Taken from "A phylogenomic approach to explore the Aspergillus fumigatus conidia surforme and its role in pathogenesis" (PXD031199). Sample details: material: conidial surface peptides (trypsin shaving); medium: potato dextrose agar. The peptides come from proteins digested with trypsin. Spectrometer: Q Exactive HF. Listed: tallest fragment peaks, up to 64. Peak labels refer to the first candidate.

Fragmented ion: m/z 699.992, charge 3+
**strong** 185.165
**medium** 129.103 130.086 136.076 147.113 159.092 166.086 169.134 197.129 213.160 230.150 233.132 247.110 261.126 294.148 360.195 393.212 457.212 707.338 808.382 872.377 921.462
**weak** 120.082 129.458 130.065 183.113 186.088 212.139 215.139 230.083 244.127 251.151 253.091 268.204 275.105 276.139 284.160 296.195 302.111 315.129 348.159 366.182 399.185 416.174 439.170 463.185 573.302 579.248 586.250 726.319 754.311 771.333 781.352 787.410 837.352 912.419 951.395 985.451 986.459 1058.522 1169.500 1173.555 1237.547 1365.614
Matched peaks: 129.103 -> y1-H2O, 130.086 -> y1-NH3, 136.076 -> imm. Y, 147.113 -> y1, 159.092 -> imm. W, 185.165 -> a2, 186.088 -> internal GQ, 197.129 -> internal LT-H2O, 213.160 -> b2, 215.139 -> internal LT, 230.150 -> y2-CH4SO, 233.132 -> internal M[Oxidation]L-CO, 247.110 -> internal VM[Oxidation], 251.151 -> internal HL, 253.091 -> internal DH, 261.126 -> internal M[Oxidation]L, 276.139 -> y2-H2O, 294.148 -> y2, 296.195 -> b3-CH4SO, 302.111 -> internal DW, 315.129 -> internal GQE, 348.159 -> internal M[Oxidation]LS, 360.195 -> b3, 393.212 -> y3-CH4SO, 416.174 -> internal TGQE, 439.170 -> internal WDH, 457.212 -> y3, 463.185 -> internal M[Oxidation]LSD, 586.250 -> y4, 707.338 -> y6-CH4SO, 754.311 -> y6-NH3, 771.333 -> y6, 808.382 -> y7-CH4SO, 872.377 -> y7, 921.462 -> y8-CH4SO, 985.451 -> y8, 986.459 -> y8 M+1, 1058.522 -> y9-CH4SO, 1173.555 -> y10-CH4SO, 1237.547 -> y10
Peptide call: LVM[Oxidation]LSDWDHLTGQEYM[Oxidation]K (99%)
Calculated mass: 2096.9547 Da; Intensity explained: 77%; Protein match: Laccase abr2 (abr2, E9RBR0); Location: 168-184; Neutral mass: 2096.954 Da; Order taken from the database: L1-V2, L4-W7, D8-H9, G12-Q13